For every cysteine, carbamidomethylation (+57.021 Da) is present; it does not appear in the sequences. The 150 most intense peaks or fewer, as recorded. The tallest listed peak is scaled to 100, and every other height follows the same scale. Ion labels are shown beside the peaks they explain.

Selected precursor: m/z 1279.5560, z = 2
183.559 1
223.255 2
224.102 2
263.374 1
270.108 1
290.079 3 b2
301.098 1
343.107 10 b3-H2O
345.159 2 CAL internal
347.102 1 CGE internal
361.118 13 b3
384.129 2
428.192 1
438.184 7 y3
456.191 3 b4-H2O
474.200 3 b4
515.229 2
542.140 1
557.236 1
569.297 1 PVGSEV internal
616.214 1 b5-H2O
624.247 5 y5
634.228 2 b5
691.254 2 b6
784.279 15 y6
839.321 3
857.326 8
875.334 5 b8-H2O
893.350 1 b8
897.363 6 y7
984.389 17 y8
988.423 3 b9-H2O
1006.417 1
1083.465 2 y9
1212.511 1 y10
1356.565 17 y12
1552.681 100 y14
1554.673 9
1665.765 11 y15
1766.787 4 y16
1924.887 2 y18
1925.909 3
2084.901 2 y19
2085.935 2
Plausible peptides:
1. ECALCGTTLPVGSEVSICGECMK - secure
PTMs: only the fixed ones
Chemical formula: C102H172N28O38S5
Error: -0.6 ppm
Intensity explained: 86%
Cleavages seen: 16 of 22
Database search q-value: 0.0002
Neutral mass: 2557.097 Da
Order not shown by the fragments: E1-C2, P10-V11, G12-S13, G19-E20, C21-K23

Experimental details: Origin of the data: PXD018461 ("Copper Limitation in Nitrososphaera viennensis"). The sample analysed here came from Nitrososphaera viennensis EN76. Sample conditions: strain: EN76; material: cells; treatment: copper limitation (TETA chelator); time: 13 days; extract: TRIzol protein extract. Cleavage enzyme: trypsin. The mass spectrometer was Q Exactive Plus. The peak lists were processed by MaxQuant, which moves fragments of known charge to their 1+ m/z.